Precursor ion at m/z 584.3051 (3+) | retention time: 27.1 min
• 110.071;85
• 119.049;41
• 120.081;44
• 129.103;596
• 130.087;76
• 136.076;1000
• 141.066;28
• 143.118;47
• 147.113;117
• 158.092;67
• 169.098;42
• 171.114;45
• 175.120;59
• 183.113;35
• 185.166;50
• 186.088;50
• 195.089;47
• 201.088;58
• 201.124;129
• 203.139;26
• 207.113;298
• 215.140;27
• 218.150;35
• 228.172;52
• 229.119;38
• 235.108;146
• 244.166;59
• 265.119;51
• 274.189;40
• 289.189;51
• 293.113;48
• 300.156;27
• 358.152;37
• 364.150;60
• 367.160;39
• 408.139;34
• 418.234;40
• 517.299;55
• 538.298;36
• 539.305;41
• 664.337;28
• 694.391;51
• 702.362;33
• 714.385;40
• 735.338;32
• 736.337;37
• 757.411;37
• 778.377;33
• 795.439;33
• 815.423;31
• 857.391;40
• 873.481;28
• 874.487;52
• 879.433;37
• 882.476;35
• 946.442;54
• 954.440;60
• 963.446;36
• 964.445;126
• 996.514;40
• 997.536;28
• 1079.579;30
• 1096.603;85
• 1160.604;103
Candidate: YAEVKPALTNM(+15.99)VEAAK
Posterior probability: 0.99
Lower-ranked matches: -
Precursor error: -2.1 ppm | Cleavages seen: 11 of 15 | Measured neutral mass: 1749.893 Da | Order not shown by the fragments: Y1-A2, V4-K5, P6-L8
Annotation:
• 110.071;85 (?)
• 119.049;41 (?)
• 120.081;44 (?)
• 129.103;596 (y1-H2O)
• 130.087;76 (y1-NH3)
• 136.076;1000 (immonium Y)
• 141.066;28 (?)
• 143.118;47 (?)
• 147.113;117 (y1)
• 158.092;67 (?)
• 169.098;42 (int PA)
• 171.114;45 (?)
• 175.120;59 (?)
• 183.113;35 (?)
• 185.166;50 (?)
• 186.088;50 (?)
• 195.089;47 (?)
• 201.088;58 (int AE)
• 201.124;129 (y2-NH3)
• 203.139;26 (?)
• 207.113;298 (a2)
• 215.140;27 (int LT)
• 218.150;35 (y2)
• 228.172;52 (int VK)
• 229.119;38 (int EV)
• 235.108;146 (b2)
• 244.166;59 (?)
• 265.119;51 (?)
• 274.189;40 (?)
• 289.189;51 (y3)
• 293.113;48 (?)
• 300.156;27 (int AEV)
• 358.152;37 (?)
• 364.150;60 (b3)
• 367.160;39 (?)
• 408.139;34 (?)
• 418.234;40 (y4)
• 517.299;55 (y5)
• 538.298;36 (?)
• 539.305;41 (?)
• 664.337;28 (y6)
• 694.391;51 (y13++)
• 702.362;33 (?)
• 714.385;40 (y7-CH4SO)
• 735.338;32 (?)
• 736.337;37 (?)
• 757.411;37 (?)
• 778.377;33 (y7)
• 795.439;33 (?)
• 815.423;31 (y8-CH4SO)
• 857.391;40 (?)
• 873.481;28 (?)
• 874.487;52 (?)
• 879.433;37 (y8)
• 882.476;35 (?)
• 946.442;54 (?)
• 954.440;60 (?)
• 963.446;36 (?)
• 964.445;126 (?)
• 996.514;40 (?)
• 997.536;28 (?)
• 1079.579;30 (?)
• 1096.603;85 (y11-CH4SO)
• 1160.604;103 (y11)

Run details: Species sampled: Triticum aestivum. Sample conditions: material: protoplasts; genotype: transient expression of TaSGT1-GFP; treatment: bait TaSGT1-GFP; time: 16 h after transfection; extract: immunoprecipitation eluate. Protease used: trypsin. How were the ions fragmented? By HCD.